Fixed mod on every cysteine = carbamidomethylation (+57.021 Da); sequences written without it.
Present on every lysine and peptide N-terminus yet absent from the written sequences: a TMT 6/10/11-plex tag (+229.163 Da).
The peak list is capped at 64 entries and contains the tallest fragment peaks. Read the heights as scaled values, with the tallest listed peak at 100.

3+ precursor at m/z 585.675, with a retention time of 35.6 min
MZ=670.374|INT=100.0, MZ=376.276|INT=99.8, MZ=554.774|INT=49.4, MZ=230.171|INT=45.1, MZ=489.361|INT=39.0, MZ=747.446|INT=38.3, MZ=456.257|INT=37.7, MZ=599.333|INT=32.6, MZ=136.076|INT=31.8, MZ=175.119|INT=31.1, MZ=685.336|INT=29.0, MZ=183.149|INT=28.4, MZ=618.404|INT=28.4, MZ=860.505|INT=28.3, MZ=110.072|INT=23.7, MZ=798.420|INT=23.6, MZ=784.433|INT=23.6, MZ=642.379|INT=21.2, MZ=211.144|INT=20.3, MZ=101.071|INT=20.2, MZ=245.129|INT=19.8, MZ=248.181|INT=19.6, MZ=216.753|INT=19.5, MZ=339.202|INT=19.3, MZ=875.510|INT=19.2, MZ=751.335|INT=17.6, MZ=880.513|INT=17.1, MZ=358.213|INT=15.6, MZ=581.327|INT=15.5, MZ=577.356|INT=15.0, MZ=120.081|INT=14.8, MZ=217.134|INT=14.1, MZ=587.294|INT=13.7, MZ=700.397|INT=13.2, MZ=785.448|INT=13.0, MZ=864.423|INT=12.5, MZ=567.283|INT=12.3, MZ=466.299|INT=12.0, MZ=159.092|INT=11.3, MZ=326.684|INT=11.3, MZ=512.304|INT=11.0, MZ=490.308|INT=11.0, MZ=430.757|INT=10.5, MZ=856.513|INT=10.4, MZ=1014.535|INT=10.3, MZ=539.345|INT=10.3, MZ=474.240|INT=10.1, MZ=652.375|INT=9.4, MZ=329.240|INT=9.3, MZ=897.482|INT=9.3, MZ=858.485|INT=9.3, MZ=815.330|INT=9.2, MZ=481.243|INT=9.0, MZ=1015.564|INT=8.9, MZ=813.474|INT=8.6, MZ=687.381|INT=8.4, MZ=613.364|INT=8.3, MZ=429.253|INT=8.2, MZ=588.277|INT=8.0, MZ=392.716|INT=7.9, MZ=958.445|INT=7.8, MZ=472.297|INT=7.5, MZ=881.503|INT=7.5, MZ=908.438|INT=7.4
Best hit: GPGASAPLQEELK
Assignment confidence: 99%
Elemental formula: C72[13C]8H133N17[15N]2O24; Calculated monoisotopic mass: 1753.9980 Da; Backbone bonds with an ion: 8 of 12; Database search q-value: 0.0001; Species: Rattus norvegicus; Measured neutral mass: 1754.003 Da
Peak identities:
MZ=670.374|INT=100.0 "b6", MZ=376.276|INT=99.8 "y1", MZ=554.774|INT=49.4 "?", MZ=230.171|INT=45.1 "whole tag", MZ=489.361|INT=39.0 "y2", MZ=747.446|INT=38.3 "y4", MZ=456.257|INT=37.7 "?", MZ=599.333|INT=32.6 "b5", MZ=136.076|INT=31.8 "?", MZ=175.119|INT=31.1 "?", MZ=685.336|INT=29.0 "?", MZ=183.149|INT=28.4 "?", MZ=618.404|INT=28.4 "y3", MZ=860.505|INT=28.3 "?", MZ=110.072|INT=23.7 "?", MZ=798.420|INT=23.6 "?", MZ=784.433|INT=23.6 "?", MZ=642.379|INT=21.2 "a6", MZ=211.144|INT=20.3 "?", MZ=101.071|INT=20.2 "imm. Q", MZ=245.129|INT=19.8 "?", MZ=248.181|INT=19.6 "?", MZ=216.753|INT=19.5 "?", MZ=339.202|INT=19.3 "internal PLQ", MZ=875.510|INT=19.2 "y5", MZ=751.335|INT=17.6 "?", MZ=880.513|INT=17.1 "b8", MZ=358.213|INT=15.6 "?", MZ=581.327|INT=15.5 "b5-H2O", MZ=577.356|INT=15.0 "?", MZ=120.081|INT=14.8 "?", MZ=217.134|INT=14.1 "?", MZ=587.294|INT=13.7 "?", MZ=700.397|INT=13.2 "?", MZ=785.448|INT=13.0 "?", MZ=864.423|INT=12.5 "?", MZ=567.283|INT=12.3 "?", MZ=466.299|INT=12.0 "?", MZ=159.092|INT=11.3 "?", MZ=326.684|INT=11.3 "?", MZ=512.304|INT=11.0 "b4", MZ=490.308|INT=11.0 "?", MZ=430.757|INT=10.5 "?", MZ=856.513|INT=10.4 "?", MZ=1014.535|INT=10.3 "?", MZ=539.345|INT=10.3 "?", MZ=474.240|INT=10.1 "?", MZ=652.375|INT=9.4 "?", MZ=329.240|INT=9.3 "?", MZ=897.482|INT=9.3 "?", MZ=858.485|INT=9.3 "y5-NH3", MZ=815.330|INT=9.2 "?", MZ=481.243|INT=9.0 "internal PGASAP", MZ=1015.564|INT=8.9 "?", MZ=813.474|INT=8.6 "?", MZ=687.381|INT=8.4 "?", MZ=613.364|INT=8.3 "?", MZ=429.253|INT=8.2 "y5-H2O++", MZ=588.277|INT=8.0 "?", MZ=392.716|INT=7.9 "?", MZ=958.445|INT=7.8 "?", MZ=472.297|INT=7.5 "?", MZ=881.503|INT=7.5 "?", MZ=908.438|INT=7.4 "?"

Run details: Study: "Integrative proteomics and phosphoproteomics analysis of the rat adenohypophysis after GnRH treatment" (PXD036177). The sample under study is from Rattus norvegicus. Recorded for this sample: material: adenohypophysis; multiplexed conditions: negative control and GnRH (gonadorelin) treated. Cleaved with trypsin. Mass spectrometer: Q Exactive HF. Fragmentation method: HCD.